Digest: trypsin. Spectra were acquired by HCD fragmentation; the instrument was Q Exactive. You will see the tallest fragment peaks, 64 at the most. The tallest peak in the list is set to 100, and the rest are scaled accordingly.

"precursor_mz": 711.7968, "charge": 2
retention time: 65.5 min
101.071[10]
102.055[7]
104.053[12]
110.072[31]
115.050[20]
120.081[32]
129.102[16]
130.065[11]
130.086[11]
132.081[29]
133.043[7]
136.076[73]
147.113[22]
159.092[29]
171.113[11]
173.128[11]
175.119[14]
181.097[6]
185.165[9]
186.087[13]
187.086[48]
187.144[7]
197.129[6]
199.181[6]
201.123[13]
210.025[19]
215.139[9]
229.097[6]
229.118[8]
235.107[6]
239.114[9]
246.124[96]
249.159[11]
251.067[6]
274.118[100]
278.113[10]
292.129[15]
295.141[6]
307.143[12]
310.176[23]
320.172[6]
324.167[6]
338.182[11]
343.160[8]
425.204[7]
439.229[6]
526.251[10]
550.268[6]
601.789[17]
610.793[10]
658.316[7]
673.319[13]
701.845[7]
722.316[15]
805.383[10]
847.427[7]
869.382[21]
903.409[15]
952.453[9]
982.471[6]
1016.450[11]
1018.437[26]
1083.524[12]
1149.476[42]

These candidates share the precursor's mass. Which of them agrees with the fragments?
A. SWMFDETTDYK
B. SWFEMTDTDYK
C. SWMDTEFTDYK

Chosen: C (SWMDTEFTDYK). Matches (b and y ions) = 7 for A, 6 for B and 9 for C.

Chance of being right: 99%
Fragment assignments: y1 at 147.113; y2 at 310.176; y3 at 425.204; y4 at 526.251; y5 at 673.319; y7 at 903.409; y8 at 1018.437; y9 at 1149.476; b2 at 274.118; y1-H2O at 129.102; y1-NH3 at 130.086; a2 at 246.124; imm(E) at 102.055; imm(M) at 104.053; imm(F) at 120.081; imm(Y) at 136.076; imm(W) at 159.092